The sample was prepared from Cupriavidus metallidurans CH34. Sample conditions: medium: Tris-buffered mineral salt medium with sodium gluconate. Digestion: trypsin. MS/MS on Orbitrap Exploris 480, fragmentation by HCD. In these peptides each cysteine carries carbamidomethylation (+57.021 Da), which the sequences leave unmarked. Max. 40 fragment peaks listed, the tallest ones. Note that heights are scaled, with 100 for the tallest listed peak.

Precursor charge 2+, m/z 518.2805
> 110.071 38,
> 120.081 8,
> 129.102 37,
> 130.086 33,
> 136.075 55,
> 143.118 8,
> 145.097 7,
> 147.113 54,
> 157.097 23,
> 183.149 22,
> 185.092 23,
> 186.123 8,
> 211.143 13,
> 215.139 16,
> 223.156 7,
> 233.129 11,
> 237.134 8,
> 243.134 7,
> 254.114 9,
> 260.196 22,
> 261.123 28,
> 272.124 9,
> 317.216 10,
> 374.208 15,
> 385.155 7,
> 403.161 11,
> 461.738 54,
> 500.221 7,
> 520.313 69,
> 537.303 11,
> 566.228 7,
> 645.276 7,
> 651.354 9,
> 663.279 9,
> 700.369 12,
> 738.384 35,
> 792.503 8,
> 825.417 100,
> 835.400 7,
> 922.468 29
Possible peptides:
  LPSSMPYIK [0.99]
PTMs: none
Monoisotopic mass: 1034.5471 Da
Bond coverage: 7 of 8
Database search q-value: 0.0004
Species: Cupriavidus metallidurans
Precursor neutral mass: 1034.546 Da
Residues the ladder does not order: P6-Y7
Peak identities: 129.10 -> y1-H2O, 130.09 -> y1-NH3, 136.08 -> imm. Y, 147.11 -> y1, 157.10 -> int(PS-CO), 183.15 -> a2, 185.09 -> int(PS), 211.14 -> b2, 233.13 -> int(PY-CO), 254.11 -> int(PSS-H2O), 260.20 -> y2, 261.12 -> int(PY), 272.12 -> int(PSS), 374.21 -> int(PYI), 403.16 -> int(PSSM), 461.74 -> y8^2, 520.31 -> y4, 651.35 -> y5, 663.28 -> int(PSSMPY), 738.38 -> y6, 825.42 -> y7, 922.47 -> y8